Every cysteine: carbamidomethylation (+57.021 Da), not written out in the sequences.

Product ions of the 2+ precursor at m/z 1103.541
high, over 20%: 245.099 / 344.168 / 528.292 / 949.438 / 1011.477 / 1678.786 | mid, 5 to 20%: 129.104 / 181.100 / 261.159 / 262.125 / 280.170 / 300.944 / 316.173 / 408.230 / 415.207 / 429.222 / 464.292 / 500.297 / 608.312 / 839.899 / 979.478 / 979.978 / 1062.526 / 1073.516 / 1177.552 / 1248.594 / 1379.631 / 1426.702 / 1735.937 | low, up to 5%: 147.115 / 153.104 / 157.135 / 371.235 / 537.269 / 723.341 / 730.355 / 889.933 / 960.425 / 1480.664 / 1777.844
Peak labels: 147.115: y1+ +K; 261.159: y2+ +N; 408.230: y3+ +F; 537.269: y4+ +E; 608.312: y5+ +A; 723.341: y6+ +D; 949.438: y8+ +PE; 1062.526: y9+ +L; 1177.552: y10+ +D; 1248.594: y11+ +A; 1379.631: y12+ +M; 1678.786: y15+ +PTT; 839.899: y15++; 1777.844: y16+ +V; 1011.477: y18++ +PM(ox); 429.222: b4+; 528.292: b5+ +V; 129.104: y1-H2O+; 979.478: y18-CH4SO++; 464.292: b5-CH4SO+; 157.135: a2+; 500.297: a5+; 245.099: int(PM(ox)); 344.168: int(PM(ox)V); 979.978: y18-CH4SO++ iso1
Candidate sequences: {"ALPM(ox)VPTTMADLPEDAEFNK": "almost certain, 99%"}
Modified residues: oxidation on M4 | Molecular formula: C96H152N22O33S2 | Explained intensity: 82% | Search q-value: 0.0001 | Source protein: Sugar-phosphatase (yidA, A0AAW9JXU7) | Position in protein: 133-152 | Organism: Carnobacterium maltaromaticum | Precursor neutral mass: 2205.067 Da | Order taken from the database: A1-L2, P3-M4, P6-T8, P13-E14

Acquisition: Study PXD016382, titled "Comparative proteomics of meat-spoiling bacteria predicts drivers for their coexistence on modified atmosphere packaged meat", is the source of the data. Protein digestion was performed with trypsin. The spectra come from Q Exactive HF-X, and fragmentation was by HCD.